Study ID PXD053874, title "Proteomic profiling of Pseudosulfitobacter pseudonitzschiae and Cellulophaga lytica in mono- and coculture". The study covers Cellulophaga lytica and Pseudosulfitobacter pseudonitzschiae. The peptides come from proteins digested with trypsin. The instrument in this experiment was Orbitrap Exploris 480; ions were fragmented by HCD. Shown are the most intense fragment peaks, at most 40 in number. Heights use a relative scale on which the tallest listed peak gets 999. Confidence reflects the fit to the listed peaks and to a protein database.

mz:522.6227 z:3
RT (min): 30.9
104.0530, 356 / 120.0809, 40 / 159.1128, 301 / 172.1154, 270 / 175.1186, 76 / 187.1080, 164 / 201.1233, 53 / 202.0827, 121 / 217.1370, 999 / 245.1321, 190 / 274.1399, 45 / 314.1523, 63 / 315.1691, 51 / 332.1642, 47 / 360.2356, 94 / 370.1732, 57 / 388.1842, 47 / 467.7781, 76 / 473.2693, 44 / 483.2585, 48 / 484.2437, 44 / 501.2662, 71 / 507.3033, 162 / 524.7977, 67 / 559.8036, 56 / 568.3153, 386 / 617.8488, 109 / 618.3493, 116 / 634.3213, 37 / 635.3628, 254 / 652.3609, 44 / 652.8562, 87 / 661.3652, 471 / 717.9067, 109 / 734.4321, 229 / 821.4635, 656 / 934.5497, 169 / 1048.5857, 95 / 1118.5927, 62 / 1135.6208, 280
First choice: MLSVSNLSVQFGKR
Probability: 0.99
Modifications: none; Theoretical neutral mass: 1564.8395 Da; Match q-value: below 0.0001; Source protein: Probable ATP-binding protein YbiT (Celly_2667, F0R9Y9); Organism: Cellulophaga lytica
Fragment ions: 104.0530 -> immonium M | 120.0809 -> immonium F | 159.1128 -> int. SV-CO | 175.1186 -> y1 | 187.1080 -> int. SV | 201.1233 -> int. LS | 202.0827 -> int. SN | 217.1370 -> a2 | 245.1321 -> b2 | 274.1399 -> int. SVS | 314.1523 -> b3-H2O | 315.1691 -> int. SNL | 332.1642 -> b3 | 360.2356 -> y3 | 388.1842 -> int. SVSN | 467.7781 -> y8 2+ | 507.3033 -> y4 | 524.7977 -> y9 2+ | 559.8036 -> y10-NH3 2+ | 568.3153 -> y10 2+ | 617.8488 -> y11 2+ | 618.3493 -> y11 2+ 13C | 635.3628 -> y5 | 652.3609 -> y12-H2O 2+ | 652.8562 -> y12-NH3 2+ | 661.3652 -> y12 2+ | 717.9067 -> y13 2+ | 734.4321 -> y6 | 821.4635 -> y7 | 934.5497 -> y8 | 1048.5857 -> y9 | 1118.5927 -> y10-NH3 | 1135.6208 -> y10